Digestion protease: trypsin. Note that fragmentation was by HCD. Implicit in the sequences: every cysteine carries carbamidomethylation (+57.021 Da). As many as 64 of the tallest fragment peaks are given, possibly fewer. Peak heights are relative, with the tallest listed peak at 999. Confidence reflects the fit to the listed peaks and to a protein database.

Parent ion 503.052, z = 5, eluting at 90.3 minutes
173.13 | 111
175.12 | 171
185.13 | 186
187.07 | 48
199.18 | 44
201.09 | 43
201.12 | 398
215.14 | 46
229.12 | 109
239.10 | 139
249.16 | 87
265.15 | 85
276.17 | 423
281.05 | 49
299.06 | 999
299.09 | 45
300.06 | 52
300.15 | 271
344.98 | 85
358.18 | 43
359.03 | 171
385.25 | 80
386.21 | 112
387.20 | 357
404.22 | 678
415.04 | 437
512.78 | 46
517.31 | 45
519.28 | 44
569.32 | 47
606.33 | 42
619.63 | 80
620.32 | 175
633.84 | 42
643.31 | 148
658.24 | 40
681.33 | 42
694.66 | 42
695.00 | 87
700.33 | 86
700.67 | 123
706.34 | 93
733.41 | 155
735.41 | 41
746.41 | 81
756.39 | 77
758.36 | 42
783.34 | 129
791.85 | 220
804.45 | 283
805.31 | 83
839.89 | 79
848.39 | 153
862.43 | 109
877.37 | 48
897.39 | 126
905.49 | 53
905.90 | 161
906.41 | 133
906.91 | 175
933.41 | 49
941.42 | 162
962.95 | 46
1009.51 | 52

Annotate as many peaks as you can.
175.12 y_1 | 185.13 b_2 | 276.17 y_2 | 300.15 b_3 | 386.21 y_3-H2O | 387.20 y_3-NH3 | 404.22 y_3 | 517.31 y_4 | 619.63 y_14+++ | 643.31 y_15+++ | 681.33 y_16+++ | 700.33 y_17+++ | 700.67 y_17+++ isotope | 862.43 y_7 | 1009.51 y_8

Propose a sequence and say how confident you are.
{"IADLGNACWVHKHFTEDIQTR": 0.99}

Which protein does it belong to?
SRSF protein kinase 1 (SRPK1, Q96SB4), residues 495 to 515; it is shared, with other genes numbering 2.

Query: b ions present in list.
b2 and b3.